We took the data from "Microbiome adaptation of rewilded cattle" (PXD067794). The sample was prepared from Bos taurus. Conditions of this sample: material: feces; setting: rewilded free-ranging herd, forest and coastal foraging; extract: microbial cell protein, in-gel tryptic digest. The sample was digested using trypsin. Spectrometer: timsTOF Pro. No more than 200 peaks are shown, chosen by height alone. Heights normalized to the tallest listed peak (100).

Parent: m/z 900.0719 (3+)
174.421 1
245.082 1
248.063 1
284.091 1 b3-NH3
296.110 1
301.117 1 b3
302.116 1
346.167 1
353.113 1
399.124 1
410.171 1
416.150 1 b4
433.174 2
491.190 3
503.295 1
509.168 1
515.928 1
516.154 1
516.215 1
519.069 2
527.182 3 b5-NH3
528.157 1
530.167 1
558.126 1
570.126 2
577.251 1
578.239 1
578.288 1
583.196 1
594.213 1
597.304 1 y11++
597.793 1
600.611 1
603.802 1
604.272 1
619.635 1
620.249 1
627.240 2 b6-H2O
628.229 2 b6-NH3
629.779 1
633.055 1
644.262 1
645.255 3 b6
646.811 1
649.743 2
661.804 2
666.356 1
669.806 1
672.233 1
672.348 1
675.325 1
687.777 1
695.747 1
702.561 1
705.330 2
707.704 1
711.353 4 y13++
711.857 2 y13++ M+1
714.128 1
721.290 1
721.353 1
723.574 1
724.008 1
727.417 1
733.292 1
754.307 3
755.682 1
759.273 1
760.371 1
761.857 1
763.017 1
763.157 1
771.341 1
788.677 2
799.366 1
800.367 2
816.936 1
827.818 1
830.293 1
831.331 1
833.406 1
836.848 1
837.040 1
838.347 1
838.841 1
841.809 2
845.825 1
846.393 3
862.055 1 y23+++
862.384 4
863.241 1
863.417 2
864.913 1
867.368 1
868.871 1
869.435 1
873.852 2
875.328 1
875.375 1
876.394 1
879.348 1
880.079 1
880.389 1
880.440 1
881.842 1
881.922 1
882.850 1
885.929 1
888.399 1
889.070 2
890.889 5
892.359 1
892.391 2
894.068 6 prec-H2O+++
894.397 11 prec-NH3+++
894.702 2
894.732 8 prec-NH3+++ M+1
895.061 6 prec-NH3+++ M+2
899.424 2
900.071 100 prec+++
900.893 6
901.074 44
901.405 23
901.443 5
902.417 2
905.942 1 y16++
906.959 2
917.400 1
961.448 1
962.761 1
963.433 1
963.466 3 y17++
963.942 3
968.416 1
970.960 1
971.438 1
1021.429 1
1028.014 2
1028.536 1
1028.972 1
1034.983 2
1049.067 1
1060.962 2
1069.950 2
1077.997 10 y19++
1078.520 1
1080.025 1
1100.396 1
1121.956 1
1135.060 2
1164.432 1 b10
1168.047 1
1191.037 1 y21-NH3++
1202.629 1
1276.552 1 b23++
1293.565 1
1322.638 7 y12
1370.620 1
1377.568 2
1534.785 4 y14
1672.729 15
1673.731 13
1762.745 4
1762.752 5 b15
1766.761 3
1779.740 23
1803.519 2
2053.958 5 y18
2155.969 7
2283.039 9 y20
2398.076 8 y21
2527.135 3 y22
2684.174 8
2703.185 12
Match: NGEDQTQDM[Oxidation]ELVETRPSGDGTFQK (confidence 99%)
Molecular formula: C109H172N32O46S | Matched intensity: 39% | Bond coverage: 14 of 23 | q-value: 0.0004 | Precursor neutral mass: 2697.194 Da